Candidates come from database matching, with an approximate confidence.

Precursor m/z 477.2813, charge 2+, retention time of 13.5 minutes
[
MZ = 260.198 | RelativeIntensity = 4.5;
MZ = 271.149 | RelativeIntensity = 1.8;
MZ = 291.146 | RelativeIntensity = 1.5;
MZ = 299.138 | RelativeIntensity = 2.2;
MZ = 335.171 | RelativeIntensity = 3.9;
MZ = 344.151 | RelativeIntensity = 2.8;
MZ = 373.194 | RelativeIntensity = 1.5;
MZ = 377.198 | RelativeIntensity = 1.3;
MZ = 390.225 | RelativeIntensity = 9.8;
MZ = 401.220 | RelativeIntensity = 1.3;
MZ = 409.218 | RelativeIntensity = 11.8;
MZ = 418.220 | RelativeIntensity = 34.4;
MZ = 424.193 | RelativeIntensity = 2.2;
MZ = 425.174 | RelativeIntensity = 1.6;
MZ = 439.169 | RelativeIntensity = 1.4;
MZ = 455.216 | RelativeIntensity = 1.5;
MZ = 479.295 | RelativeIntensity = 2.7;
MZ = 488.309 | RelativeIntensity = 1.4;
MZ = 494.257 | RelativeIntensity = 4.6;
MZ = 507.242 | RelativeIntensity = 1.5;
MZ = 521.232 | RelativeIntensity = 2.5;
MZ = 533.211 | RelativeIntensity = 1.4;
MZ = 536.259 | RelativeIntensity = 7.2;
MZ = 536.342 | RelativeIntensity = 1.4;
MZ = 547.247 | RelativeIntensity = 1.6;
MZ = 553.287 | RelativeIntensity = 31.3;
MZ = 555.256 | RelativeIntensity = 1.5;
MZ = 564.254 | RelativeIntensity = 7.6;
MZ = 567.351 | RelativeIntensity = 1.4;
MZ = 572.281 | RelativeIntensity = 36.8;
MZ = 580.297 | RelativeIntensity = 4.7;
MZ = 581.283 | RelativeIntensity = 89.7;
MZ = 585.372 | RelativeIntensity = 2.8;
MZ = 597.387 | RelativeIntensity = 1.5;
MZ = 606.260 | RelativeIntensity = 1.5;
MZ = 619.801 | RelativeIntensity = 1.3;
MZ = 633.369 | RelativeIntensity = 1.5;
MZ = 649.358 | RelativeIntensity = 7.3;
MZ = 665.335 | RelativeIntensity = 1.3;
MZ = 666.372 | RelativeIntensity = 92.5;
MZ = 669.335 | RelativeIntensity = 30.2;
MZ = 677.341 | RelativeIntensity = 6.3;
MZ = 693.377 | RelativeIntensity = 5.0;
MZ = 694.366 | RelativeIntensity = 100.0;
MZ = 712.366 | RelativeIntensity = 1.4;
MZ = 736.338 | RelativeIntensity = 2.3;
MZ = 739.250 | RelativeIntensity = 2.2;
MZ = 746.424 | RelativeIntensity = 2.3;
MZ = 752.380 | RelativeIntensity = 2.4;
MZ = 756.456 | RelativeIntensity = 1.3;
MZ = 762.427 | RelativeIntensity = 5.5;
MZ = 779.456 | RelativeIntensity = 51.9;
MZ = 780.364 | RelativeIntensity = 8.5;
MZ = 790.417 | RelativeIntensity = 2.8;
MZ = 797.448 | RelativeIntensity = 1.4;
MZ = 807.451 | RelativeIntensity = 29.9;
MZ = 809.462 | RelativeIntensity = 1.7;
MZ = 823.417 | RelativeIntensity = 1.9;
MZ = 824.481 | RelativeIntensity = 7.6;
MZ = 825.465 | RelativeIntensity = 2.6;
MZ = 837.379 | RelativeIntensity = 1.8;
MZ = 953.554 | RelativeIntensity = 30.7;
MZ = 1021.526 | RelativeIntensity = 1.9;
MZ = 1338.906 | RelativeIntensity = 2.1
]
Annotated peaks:
260.20 → y2
271.15 → b2
291.15 → b4 2+
390.23 → a3
418.22 → b3
536.34 → y4
553.29 → a4
564.25 → b4-NH3
581.28 → b4
666.37 → a5
677.34 → b5-NH3
694.37 → b5
779.46 → a6
790.42 → b6-NH3
797.45 → y6
807.45 → b6
953.55 → prec
Likeliest peptide: RNFYIIK
Conf.: probable
Next best: -
Mods: none
Formula: C46H72N12O10
Monoisotopic mass: 952.5494 Da
Precursor mass error: -1.5 ppm
Cleavages seen: 6 of 6
Precursor neutral mass: 952.548 Da

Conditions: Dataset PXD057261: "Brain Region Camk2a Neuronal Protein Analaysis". The specimen is from Mus musculus. Camk2a+ excitatory neurons in mice were labelled in vivo with a cell-type-specific BONCAT tool (mutant PheRS expressed under Camk2a-Cre), brain regions were dissected, and labelled nascent proteins were enriched and analysed by LC-MS. These runs compare cortex from a BONCAT transgenic mouse with a wild-type background control to identify labelled neuronal proteins. Sample conditions: extract: BONCAT-labelled protein enrichment (DBCO beads). The peptides result from digestion with trypsin. The peptides were measured on timsTOF Pro.